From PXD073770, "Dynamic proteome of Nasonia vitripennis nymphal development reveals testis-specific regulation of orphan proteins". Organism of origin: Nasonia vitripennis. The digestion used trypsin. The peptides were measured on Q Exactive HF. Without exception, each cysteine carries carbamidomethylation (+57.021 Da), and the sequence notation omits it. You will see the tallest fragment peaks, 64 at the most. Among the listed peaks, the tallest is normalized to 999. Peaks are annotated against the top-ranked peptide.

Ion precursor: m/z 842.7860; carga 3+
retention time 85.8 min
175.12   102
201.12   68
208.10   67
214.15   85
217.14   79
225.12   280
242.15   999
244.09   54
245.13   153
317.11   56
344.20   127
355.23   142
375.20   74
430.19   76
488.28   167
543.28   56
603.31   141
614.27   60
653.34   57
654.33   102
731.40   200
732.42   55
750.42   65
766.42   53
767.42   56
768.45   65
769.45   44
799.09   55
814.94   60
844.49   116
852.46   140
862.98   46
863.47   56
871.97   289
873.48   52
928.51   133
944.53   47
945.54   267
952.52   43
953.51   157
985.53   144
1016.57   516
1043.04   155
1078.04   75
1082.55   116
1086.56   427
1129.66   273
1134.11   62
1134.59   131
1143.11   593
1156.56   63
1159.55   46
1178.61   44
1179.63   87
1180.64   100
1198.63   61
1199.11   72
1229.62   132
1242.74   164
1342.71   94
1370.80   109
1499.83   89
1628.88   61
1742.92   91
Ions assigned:
| m/z | ion |
|---|---|
| 242.15 | b2 |
| 1143.11 | y20 2+ |
| 1016.57 | y9 |
| 1086.56 | y19 2+ |
| 871.97 | y15 2+ |
| 225.12 | b2-NH3 |
| 1129.66 | y10 |
| 945.54 | y8 |
| 731.40 | y6 |
| 488.28 | y4 |
| 1242.74 | y11 |
| 953.51 | b17-H2O 2+ |
| 1043.04 | y18 2+ |
| 985.53 | y17 2+ |
| 355.23 | b3 |
| 603.31 | y5 |
| 928.51 | y16 2+ |
| 1134.59 | y20-NH3 2+ |
| 844.49 | y7 |
| 1370.80 | y12 |
| 175.12 | y1 |
| 1742.92 | y15 |
| 1499.83 | y13 |
| 214.15 | a2 |
| 430.19 | internal-LSDN |
| 1078.04 | y19-NH3 2+ |
| 375.20 | y3 |
| 201.12 | internal-LS |
| 750.42 | y13 2+ |
| 1628.88 | y14 |
| 814.94 | y14 2+ |
| 317.11 | internal-SDN |
| 244.09 | internal-NE |
Assignment: LQLSDNINEEQLIATIKDIAER
Probability: 99%
Elemental formula: C108H184N30O39
Monoisotopic mass: 2525.3337 Da
Matched intensity: 74%
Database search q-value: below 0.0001